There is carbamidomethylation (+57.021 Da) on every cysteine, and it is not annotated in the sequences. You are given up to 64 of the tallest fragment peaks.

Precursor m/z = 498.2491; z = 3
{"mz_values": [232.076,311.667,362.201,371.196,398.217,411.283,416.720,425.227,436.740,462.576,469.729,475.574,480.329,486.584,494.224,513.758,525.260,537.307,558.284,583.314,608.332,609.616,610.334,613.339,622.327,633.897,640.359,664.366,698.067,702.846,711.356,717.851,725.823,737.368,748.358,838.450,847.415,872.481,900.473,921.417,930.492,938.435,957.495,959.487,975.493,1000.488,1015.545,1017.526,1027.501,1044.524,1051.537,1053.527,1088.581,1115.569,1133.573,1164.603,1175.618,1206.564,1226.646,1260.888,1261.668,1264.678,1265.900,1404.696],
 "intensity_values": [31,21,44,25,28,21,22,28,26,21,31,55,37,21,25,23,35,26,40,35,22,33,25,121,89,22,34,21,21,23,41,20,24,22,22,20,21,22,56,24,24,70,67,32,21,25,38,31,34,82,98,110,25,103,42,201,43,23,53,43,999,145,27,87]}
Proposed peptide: ACPLLRCPYGSAK
Match confidence: secure
Other candidates: nothing close
Monoisotopic mass: 1491.7326 Da | Precursor error: -4.8 ppm | Matched intensity: 50% | Bonds covered: 8 of 12 | Precursor neutral mass: 1491.725 Da | Residues the ladder does not order: R6-C7, G10-K13
Fragment assignments: y4 362.201; y5 525.260; y6 622.327; y6++ 311.667; y8 938.435; y8++ 469.729; y9 1051.537; y10 1164.603; y11 1261.668; y12++ 711.356; b2 232.076; y8-NH3 921.417; y12-NH3 1404.696; y12-NH3++ 702.846; int. PLLR 480.329; int. PLLRC 640.359

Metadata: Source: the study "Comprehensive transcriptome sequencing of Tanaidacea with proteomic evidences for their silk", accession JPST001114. Sample species: Zeuxo ezoensis. Digestion of the proteins employed trypsin. Data acquired on timsTOF Pro.